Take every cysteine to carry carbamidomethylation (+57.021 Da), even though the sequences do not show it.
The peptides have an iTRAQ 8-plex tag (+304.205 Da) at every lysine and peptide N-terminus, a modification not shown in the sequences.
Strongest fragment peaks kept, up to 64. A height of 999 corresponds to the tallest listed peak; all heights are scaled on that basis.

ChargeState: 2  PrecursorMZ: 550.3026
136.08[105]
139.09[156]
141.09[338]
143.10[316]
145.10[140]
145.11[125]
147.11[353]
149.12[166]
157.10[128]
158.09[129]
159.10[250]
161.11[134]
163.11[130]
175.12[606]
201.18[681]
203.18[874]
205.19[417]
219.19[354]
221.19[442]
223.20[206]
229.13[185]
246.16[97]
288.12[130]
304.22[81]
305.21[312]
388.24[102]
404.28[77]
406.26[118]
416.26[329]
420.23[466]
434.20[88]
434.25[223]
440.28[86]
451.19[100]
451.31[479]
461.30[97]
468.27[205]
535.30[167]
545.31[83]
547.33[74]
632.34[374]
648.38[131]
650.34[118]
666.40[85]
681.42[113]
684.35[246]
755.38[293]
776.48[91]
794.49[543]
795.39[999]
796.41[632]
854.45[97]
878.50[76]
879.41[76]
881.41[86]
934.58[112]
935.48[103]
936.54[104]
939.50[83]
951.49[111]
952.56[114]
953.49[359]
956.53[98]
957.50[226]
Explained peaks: {"y1": 175.12, "y2": 246.16, "y4": 416.26, "y5": 545.31, "y6": 632.34, "b1": 468.27, "b3": 684.35, "b4": 755.38, "b5": 854.45, "y1-NH3": 158.09, "y2-NH3": 229.13, "a1": 440.28, "imm Y": 136.08}
Ranking:
1. YSEAVAR (confidence 99%)
Chemical formula: C41[13C]7H78N13[15N]O15 | Theoretical neutral mass: 1098.5976 Da | Error: -6.3 ppm | Matched intensity: 19% | Neutral mass: 1098.591 Da

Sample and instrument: Biological source: Sus scrofa domesticus. The sample: run type: fraction series; strain: Duroc x Landrace x Large White crossbred; material: longissimus dorsi skeletal muscle; multiplexed diets: control (1.31% lysine), lysine deficiency (0.83% lysine), lysine rescue, pooled reference; fraction: 8. Digest: trypsin. Peptides were fragmented with HCD and the spectra were recorded on Orbitrap Fusion.